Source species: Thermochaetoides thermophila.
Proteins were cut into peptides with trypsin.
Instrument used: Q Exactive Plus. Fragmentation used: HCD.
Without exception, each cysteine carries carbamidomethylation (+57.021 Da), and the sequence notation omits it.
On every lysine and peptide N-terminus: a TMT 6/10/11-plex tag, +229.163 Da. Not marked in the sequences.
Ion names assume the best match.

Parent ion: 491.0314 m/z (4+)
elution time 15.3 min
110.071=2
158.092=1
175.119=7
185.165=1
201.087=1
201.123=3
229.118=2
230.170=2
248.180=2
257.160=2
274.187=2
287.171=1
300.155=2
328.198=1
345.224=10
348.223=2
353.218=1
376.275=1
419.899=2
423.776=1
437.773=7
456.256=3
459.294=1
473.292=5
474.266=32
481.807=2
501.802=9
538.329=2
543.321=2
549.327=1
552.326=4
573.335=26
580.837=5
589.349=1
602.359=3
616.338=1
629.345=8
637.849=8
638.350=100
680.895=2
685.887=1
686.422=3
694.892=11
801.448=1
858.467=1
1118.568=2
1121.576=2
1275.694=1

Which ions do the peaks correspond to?
ion	m/z
b9²⁺	638.350
y4	474.266
y5	573.335
b10²⁺	694.892
y3	345.224
b6²⁺	501.802
b9-H2O²⁺	629.345
y1	175.119
b4²⁺	437.773
b5²⁺	473.292
b8²⁺	580.837
b7²⁺	552.326
y6	686.422
y4-H2O	456.256
internal-DI-CO	201.123
whole tag	230.170
internal-DI	229.118
y2-NH3	257.160
y2	274.187
b7-H2O²⁺	543.321
internal-VEA	300.155
b10-H2O²⁺	685.887
y7	801.448
y8	858.467
y1-NH3	158.092
y3-NH3	328.198
y5²⁺	287.171
b9	1275.694
internal-EA	201.087

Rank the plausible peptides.
TKGEAGTGDIVEAVR
Reliability: 0.99
Also possible: none close

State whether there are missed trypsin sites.
Cleavage did not occur after K2; the total is 1.

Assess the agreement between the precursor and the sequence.
Theoretical m/z 491.0322; mass error -1.5 ppm.